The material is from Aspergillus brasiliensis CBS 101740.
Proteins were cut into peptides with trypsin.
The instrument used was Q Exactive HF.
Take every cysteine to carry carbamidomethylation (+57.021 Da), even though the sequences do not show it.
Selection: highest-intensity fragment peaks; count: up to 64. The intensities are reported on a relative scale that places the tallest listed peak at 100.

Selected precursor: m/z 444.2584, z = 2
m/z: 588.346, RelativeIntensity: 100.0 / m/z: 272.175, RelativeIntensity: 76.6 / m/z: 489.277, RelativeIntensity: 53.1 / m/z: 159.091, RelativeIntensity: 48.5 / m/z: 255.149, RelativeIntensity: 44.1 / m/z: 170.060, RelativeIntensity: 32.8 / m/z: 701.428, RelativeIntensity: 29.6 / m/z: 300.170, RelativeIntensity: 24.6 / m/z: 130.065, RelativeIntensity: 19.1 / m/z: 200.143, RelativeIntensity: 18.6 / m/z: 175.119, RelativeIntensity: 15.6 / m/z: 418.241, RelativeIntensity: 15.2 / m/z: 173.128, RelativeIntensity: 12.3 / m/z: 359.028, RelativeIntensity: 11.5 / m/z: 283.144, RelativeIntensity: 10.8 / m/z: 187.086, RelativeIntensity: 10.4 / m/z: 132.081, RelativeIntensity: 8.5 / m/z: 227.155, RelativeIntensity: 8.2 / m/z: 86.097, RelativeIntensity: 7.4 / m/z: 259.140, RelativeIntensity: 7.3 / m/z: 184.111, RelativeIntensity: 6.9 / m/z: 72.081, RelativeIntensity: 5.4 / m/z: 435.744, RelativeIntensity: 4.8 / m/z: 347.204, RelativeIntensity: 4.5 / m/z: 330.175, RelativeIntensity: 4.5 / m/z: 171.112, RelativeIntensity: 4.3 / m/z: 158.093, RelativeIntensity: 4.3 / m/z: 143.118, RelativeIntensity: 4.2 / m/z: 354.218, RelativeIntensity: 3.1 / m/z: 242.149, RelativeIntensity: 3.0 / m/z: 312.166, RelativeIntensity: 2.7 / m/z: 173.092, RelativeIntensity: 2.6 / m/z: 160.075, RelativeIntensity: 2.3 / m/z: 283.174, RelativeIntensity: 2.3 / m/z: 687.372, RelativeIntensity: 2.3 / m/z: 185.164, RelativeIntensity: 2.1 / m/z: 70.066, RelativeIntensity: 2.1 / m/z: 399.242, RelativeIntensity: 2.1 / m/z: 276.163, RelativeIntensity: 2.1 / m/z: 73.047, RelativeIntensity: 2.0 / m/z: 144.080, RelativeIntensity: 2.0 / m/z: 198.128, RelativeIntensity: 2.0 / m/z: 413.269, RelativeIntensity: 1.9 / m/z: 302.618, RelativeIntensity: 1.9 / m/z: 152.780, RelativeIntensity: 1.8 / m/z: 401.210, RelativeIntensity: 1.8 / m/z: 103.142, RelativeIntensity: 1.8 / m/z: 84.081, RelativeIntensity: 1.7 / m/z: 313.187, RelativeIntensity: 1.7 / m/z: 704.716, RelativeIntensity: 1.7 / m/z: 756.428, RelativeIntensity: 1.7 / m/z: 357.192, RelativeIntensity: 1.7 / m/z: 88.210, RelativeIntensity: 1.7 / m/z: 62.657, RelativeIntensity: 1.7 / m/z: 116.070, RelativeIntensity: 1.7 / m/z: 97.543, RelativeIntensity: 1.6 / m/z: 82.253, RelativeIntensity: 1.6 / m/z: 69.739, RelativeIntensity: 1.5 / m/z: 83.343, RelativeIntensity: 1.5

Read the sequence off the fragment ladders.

Precursor at m/z 444.2584 and 2+, hence neutral mass 886.502 Da.

y series (read from the C-terminus; start 19.018, water plus a proton):
y1 175.119: +156.101 = R
y2 276.163: +101.044 = T
y3 347.204: +71.041 = A
y4 418.241: +71.037 = A
y5 489.277: +71.036 = A
y6 588.346: +99.069 = V
y7 701.428: +113.082 = L/I
Delta (MH+ - last y): 186.08 = W

The b ladder begins at 1.007 (a proton) and is read from the N-terminus:
b2 300.170: +299.163 = tentatively L/I + W, order unknown
b3 399.242: +99.072 = V

The matched sequence, WLVAAATR, has a theoretical mass of 886.502 Da. Telling L from I takes more than these masses.

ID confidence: 99%
Ions assigned:
72.081 → immonium V
86.097 → immonium L/I
143.118 → int(VA-CO)
158.093 → y1-NH3
159.091 → immonium W
171.112 → int(VA)
173.092 → int(AT)
175.119 → y1
242.149 → int(VAA)
259.140 → y2-NH3
272.175 → a2
276.163 → y2
300.170 → b2
313.187 → int(VAAA)
330.175 → y3-NH3
347.204 → y3
399.242 → b3
401.210 → y4-NH3
418.241 → y4
435.744 → precursor-NH3²⁺
489.277 → y5
588.346 → y6
701.428 → y7